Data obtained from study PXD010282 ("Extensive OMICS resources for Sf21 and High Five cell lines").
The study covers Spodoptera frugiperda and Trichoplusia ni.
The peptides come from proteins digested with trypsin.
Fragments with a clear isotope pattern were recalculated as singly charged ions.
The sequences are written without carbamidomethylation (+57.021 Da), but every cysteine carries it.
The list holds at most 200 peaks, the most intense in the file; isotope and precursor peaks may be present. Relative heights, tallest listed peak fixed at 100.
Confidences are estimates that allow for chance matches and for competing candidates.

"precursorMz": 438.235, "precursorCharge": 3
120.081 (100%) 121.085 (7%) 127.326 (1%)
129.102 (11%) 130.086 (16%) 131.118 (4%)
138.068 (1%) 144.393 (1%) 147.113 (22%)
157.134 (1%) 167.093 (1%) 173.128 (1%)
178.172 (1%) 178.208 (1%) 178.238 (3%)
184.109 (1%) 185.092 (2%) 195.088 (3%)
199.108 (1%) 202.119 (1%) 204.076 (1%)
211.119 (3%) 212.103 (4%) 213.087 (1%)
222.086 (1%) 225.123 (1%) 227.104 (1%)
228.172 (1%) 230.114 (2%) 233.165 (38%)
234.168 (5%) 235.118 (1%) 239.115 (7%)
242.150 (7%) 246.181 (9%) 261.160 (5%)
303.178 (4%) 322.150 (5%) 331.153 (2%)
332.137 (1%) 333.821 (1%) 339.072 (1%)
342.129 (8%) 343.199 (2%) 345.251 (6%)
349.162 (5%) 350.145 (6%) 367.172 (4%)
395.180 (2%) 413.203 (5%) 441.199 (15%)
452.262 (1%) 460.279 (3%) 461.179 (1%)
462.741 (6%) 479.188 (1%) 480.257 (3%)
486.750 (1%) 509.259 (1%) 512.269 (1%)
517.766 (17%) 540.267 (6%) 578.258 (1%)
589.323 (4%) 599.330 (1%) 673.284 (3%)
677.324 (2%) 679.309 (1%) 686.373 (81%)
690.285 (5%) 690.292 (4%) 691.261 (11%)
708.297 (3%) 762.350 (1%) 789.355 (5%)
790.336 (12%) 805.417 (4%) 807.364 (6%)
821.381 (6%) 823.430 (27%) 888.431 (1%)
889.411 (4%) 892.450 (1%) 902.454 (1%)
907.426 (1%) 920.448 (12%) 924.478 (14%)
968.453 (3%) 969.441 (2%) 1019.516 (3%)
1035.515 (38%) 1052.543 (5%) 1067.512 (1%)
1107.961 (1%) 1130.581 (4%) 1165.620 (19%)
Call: FLQTHPEDVVK
Assignment confidence: 99%
Formula: C60H93N15O18; Theoretical neutral mass: 1311.6823 Da; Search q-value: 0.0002; From protein: Translin-associated factor X-interacting protein 1-like (LOC113505361, A0A7E5WU74); Position in protein: 40-50; Protein's organism: Trichoplusia ni; Neutral mass: 1311.683 Da
Marked peaks:
147.113: y1
246.181: y2
345.251: y3
173.128: y3^2
460.279: y4
589.323: y5
686.373: y6
823.430: y7
924.478: y8
462.741: y8^2
1052.543: y9
1165.620: y10
261.160: b2
968.453: b8
1067.512: b9
129.102: y1-H2O
130.086: y1-NH3
228.172: y2-H2O
805.417: y7-H2O
1035.515: y9-NH3
517.766: y9-H2O^2
233.165: a2
199.108: int. PE-CO
202.119: int. QT-CO
211.119: int. TH-CO
212.103: int. QT-H2O
227.104: int. PE
230.114: int. QT
235.118: int. HP
239.115: int. TH
242.150: int. LQ
342.129: int. PED
343.199: int. LQT
349.162: int. QTH-H2O
367.172: int. QTH
441.199: int. PEDV
479.188: int. HPED
480.257: int. LQTH
540.267: int. PEDVV
120.081: imm F
121.085: imm F iso1
234.168: a2 iso1